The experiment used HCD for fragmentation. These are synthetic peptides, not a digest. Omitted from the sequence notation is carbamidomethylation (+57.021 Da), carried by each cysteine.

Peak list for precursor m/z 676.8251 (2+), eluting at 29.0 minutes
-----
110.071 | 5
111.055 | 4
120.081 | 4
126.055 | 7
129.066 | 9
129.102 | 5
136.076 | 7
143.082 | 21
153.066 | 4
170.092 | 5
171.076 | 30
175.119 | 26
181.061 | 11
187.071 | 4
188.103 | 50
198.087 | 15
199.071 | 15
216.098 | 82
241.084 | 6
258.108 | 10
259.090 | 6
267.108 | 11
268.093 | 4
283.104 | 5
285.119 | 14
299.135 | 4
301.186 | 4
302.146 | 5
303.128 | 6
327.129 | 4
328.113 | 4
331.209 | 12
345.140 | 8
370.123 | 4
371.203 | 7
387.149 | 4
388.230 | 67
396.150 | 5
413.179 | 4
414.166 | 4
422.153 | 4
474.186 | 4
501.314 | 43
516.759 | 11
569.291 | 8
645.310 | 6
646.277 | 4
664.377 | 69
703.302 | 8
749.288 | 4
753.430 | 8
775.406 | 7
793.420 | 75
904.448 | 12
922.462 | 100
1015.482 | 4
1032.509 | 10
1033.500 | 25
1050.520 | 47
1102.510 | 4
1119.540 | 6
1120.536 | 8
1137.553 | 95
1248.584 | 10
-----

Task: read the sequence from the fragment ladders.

Precursor record: m/z 676.8251 | charge 2+ | neutral mass 1351.636 Da.

y ladder (C-terminus first), start = water + proton (19.018):
y1 175.119: +156.101 = R
y? 331.209: +156.090 = possibly R, or G + V
y? 388.230: +57.021 = G
y? 501.314: +113.084 = L/I
y? 664.377: +163.063 = Y
y? 793.420: +129.043 = E
y? 922.462: +129.042 = E
y? 1050.520: +128.058 = Q
y? 1137.553: +87.033 = S
What is left from the last y ion to MH+: 215.09 = possibly N + T, or Q + S

The b ladder begins at 1.007 (a proton) and is read from the N-terminus:
b2 216.098: +215.091 = possibly N + T, or Q + S
b3 303.128: +87.030 = S

That gives {215.091}SQEEYLG{156.090}R; these steps do not settle the rest. L is written for L/I.

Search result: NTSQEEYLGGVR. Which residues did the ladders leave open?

- NT: calculated 215.091, observed 215.091
- GV: calculated 156.090, observed 156.090
Peptide mass: 1351.637 Da (calculated).

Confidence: 0.99
Ion assignments:
136.076: Y immonium
175.119: y1
188.103: a2
198.087: b2-H2O
199.071: b2-NH3
216.098: b2
258.108: internal-QE
259.090: internal-EE
285.119: b3-H2O
303.128: b3
327.129: internal-SQE-H2O
331.209: y3
345.140: internal-SQE
371.203: y4-NH3
387.149: internal-QEE
388.230: y4
413.179: b4-H2O
414.166: b4-NH3
422.153: internal-EEY
474.186: internal-SQEE
501.314: y5
516.759: y9-H2O²⁺
664.377: y6
775.406: y7-H2O
793.420: y7
904.448: y8-H2O
922.462: y8
1032.509: y9-H2O
1033.500: y9-NH3
1050.520: y9
1119.540: y10-H2O
1120.536: y10-NH3
1137.553: y10